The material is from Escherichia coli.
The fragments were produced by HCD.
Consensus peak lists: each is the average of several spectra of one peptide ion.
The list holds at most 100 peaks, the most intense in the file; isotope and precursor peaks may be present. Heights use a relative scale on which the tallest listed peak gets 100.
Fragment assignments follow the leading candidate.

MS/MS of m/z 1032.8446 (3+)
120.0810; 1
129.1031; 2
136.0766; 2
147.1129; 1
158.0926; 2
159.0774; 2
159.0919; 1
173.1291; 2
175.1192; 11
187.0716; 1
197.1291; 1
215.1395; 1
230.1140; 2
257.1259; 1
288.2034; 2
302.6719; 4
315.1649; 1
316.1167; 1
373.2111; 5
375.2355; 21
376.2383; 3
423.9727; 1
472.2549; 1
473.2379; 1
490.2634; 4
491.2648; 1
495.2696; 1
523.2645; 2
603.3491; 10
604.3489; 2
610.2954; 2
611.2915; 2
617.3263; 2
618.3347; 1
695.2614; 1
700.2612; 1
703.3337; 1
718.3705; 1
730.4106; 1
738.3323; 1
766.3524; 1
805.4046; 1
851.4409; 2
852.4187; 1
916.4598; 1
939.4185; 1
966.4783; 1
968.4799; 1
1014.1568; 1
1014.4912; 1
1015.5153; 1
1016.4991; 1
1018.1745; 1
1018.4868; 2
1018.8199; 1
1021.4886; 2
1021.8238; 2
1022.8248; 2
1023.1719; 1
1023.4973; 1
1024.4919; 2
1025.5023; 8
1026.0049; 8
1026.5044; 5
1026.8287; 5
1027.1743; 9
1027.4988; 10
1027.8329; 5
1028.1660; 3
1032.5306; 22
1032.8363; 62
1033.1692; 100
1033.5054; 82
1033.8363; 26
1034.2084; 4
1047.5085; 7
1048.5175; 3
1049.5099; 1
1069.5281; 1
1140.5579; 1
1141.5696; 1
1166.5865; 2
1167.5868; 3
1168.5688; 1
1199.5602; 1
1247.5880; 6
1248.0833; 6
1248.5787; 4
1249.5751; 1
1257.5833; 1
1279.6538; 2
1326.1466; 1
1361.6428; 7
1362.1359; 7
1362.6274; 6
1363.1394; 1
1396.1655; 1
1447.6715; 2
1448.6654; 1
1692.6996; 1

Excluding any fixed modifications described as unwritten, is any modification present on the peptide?
Yes, the peptide is modified: carboxylation on D18.

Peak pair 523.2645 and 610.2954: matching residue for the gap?
Observed 87.0309, residue mass 87.0320, matched to serine (S).

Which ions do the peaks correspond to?
ion	m/z
y1-NH3	158.0926
a2	173.1291
y1	175.1192
internal LT-H2O	197.1291
internal LT	215.1395
internal TQ	230.1140
internal QQ	257.1259
y2	288.2034
b3	315.1649
y3	375.2355
y3 isotope	376.2383
y4-H2O	472.2549
y4-NH3	473.2379
y4	490.2634
y4 isotope	491.2648
a5	495.2696
b5	523.2645
y5	603.3491
y5 isotope	604.3489
b6	610.2954
b6 isotope	611.2915
y6	718.3705
y7	805.4046
b8	851.4409
y17^2	1016.4991
b18^2	1025.5023
b18^2 isotope	1026.0049
b18^2 2nd isotope	1026.5044
prec^3	1032.8363
prec^3 isotope	1033.1692
prec^3 2nd isotope	1033.5054
prec^3 3rd isotope	1033.8363
y9	1047.5085
y9 isotope	1048.5175
y9 2nd isotope	1049.5099
b22^2	1247.5880
b22^2 isotope	1248.0833
b22^2 2nd isotope	1248.5787
b24^2	1361.6428
b24^2 isotope	1362.1359
b24^2 2nd isotope	1362.6274
b24^2 3rd isotope	1363.1394
b25-H2O^2	1396.1655

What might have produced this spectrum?
1) ISNAHSQLLTQLQQQLSD[Carboxy]NQSDIDSLR | 0.99

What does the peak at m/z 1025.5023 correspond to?
Assignment for m/z 1025.5023: b18^2, i.e. the first 18 residues (ISNAHSQLLTQLQQQLSD), charge 2+.

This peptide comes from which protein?
Cell division coordinator CpoB (cpoB, P45955), residues 48 to 74.